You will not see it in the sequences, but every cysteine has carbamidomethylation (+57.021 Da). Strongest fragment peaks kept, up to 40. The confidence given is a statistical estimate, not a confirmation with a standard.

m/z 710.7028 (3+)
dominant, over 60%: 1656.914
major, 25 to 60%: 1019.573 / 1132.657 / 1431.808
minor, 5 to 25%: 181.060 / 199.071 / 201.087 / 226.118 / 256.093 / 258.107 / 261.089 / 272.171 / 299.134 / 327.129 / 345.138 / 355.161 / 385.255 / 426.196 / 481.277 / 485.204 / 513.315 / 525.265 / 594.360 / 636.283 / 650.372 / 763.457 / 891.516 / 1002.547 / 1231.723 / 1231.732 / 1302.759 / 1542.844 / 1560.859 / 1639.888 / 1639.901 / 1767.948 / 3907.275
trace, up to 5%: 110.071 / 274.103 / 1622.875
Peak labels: 272.171 y2 +PR, 385.255 y3 +L, 513.315 y4 +Q, 650.372 y5 +H, 763.457 y6 +L, 891.516 y7 +Q, 1019.573 y8 +Q, 1132.657 y9 +L, 1231.723 y10 +V, 1302.759 y11 +A, 1431.808 y12 +E, 1656.914 y14 +PQ, 274.103 b3 +ESG, 345.138 b4 +A, 1002.547 y8-NH3, 1542.844 y13-NH3, 1639.888 y14-NH3, 1767.948 y15-H2O, 199.071 b2-H2O, 256.093 b3-H2O, 327.129 b4-H2O, 201.087 AE internal, 226.118 PQ internal, 258.107 QE internal, 355.161 EPQ internal, 426.196 AEPQ internal, 525.265 PQEAV internal, 110.071 immonium H
Sequences that fit:
#1 ESGAEPQEAVLQQLHQLPR (confidence 99%)
Theoretical neutral mass: 2129.0865 Da
Matched intensity: 82%
Cleavages seen: 14 of 18

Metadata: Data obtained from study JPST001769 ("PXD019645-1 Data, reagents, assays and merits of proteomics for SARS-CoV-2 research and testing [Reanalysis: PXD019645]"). Digestion: trypsin. The peptides were measured on Orbitrap Fusion Lumos.